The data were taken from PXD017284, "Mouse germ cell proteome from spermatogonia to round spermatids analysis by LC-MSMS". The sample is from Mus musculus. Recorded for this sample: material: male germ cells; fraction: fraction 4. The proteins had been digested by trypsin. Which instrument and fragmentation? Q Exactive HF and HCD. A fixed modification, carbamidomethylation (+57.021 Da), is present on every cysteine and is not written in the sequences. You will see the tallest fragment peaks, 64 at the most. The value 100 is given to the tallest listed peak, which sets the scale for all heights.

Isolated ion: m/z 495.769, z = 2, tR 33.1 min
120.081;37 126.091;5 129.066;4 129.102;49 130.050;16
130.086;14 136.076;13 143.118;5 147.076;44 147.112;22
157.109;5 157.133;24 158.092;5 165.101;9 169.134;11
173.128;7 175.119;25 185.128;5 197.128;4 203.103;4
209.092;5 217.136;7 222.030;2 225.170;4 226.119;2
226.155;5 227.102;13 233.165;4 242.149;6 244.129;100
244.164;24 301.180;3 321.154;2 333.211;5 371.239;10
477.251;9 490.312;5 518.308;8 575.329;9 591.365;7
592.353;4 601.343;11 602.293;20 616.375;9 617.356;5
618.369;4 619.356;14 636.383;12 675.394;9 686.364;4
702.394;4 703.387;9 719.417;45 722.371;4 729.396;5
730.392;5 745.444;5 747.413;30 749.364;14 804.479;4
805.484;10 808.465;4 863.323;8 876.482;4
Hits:
1. RITFTQPQ, firm, 99%
Matched intensity: 47%
Backbone bonds with an ion: 5 of 7
Precursor neutral mass: 989.523 Da
Residues the ladder does not order: R1-T3
Fragment annotation:
| m/z | ion |
|---|---|
| 120.081 | immonium F |
| 129.066 | y1-H2O |
| 130.050 | y1-NH3 |
| 147.076 | y1 |
| 226.119 | y2-H2O |
| 227.102 | y2-NH3 |
| 244.129 | y2 |
| 371.239 | b3 |
| 490.312 | a4 |
| 518.308 | b4 |
| 601.343 | b5-H2O |
| 602.293 | y5-H2O |
| 619.356 | b5 |
| 719.417 | a6 |
| 729.396 | b6-H2O |
| 730.392 | b6-NH3 |
| 747.413 | b6 |